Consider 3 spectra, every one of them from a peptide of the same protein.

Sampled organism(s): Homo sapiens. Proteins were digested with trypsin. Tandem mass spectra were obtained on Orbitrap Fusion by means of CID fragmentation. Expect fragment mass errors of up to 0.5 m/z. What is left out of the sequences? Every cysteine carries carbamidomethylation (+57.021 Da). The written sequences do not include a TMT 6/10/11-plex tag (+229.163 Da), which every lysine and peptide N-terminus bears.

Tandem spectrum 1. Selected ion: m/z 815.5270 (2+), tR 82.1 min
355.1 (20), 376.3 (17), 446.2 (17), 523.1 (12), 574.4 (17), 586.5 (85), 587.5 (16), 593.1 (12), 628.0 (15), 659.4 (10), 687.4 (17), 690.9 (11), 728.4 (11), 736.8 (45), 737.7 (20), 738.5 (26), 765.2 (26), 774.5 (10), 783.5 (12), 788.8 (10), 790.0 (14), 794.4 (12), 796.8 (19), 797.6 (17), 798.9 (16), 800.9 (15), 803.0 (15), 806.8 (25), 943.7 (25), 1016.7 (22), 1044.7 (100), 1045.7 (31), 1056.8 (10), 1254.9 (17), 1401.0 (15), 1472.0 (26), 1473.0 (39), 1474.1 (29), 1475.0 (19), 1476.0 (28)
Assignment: SEQLKPLK (very high)
Fragment assignments:
* 376.3 = y1
* 446.2 = b2
* 523.1 = b5++
* 574.4 = b3
* 586.5 = y3
* 587.5 = y3 isotope
* 593.1 = y6++
* 628.0 = b7++
* 687.4 = b4
* 806.8 = parent-H2O++
* 943.7 = y4
* 1016.7 = a5
* 1044.7 = b5
* 1045.7 = b5 isotope
* 1056.8 = y5
* 1254.9 = b7

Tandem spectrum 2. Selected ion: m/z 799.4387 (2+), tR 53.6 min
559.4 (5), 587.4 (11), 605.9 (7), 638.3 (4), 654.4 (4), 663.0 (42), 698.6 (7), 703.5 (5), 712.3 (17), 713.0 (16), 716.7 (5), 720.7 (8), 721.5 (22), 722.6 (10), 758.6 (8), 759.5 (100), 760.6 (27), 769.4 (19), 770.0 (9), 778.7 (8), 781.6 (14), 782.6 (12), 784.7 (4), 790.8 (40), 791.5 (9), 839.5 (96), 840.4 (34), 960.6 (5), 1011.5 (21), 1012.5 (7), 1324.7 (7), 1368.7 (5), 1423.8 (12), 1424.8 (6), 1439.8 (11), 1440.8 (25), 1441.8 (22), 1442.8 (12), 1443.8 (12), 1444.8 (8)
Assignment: KGDSNSYNVR (very high)
Fragment assignments:
* 559.4 = a1
* 587.4 = b1
* 605.9 = b7++
* 638.3 = y5
* 663.0 = b8++
* 712.3 = b9++
* 759.5 = b3
* 760.6 = b3 isotope
* 790.8 = parent-H2O++
* 839.5 = y7
* 840.4 = y7 isotope
* 960.6 = b5
* 1011.5 = y9
* 1012.5 = y9 isotope
* 1324.7 = b8
* 1423.8 = b9
* 1424.8 = b9 isotope

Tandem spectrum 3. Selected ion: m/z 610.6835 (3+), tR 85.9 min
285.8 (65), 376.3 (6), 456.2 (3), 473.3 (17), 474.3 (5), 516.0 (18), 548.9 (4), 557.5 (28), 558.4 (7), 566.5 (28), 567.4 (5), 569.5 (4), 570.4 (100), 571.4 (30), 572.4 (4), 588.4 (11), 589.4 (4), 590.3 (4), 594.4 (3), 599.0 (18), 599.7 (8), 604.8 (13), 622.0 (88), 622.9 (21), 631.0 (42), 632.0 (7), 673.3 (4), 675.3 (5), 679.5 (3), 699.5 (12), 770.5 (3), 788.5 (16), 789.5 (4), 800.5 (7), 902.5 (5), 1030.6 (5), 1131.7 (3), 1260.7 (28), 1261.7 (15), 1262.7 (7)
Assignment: TASVSINQTEPPK (very high)
Fragment assignments:
* 285.8 = y3++
* 376.3 = y1
* 473.3 = y2
* 474.3 = y2 isotope
* 516.0 = b8++
* 557.5 = b9-H2O++
* 566.5 = b9++
* 569.5 = y8-H2O++
* 570.4 = y3
* 571.4 = y3 isotope
* 588.4 = b4
* 589.4 = b4 isotope
* 604.8 = parent-H2O+++
* 622.0 = y9++
* 631.0 = b10++
* 675.3 = b5
* 679.5 = b11++
* 699.5 = y4
* 770.5 = b6-H2O
* 788.5 = b6
* 789.5 = b6 isotope
* 800.5 = y5
* 902.5 = b7
* 1030.6 = b8
* 1131.7 = b9
* 1260.7 = b10
* 1261.7 = b10 isotope

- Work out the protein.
  Ephrin type-A receptor 2 (EPHA2, P29317).

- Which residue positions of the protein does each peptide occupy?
  TASVSINQTEPPK (429-441), KGDSNSYNVR (476-485), SEQLKPLK (579-586).

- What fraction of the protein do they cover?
  31 of 976 residues, which is 3%.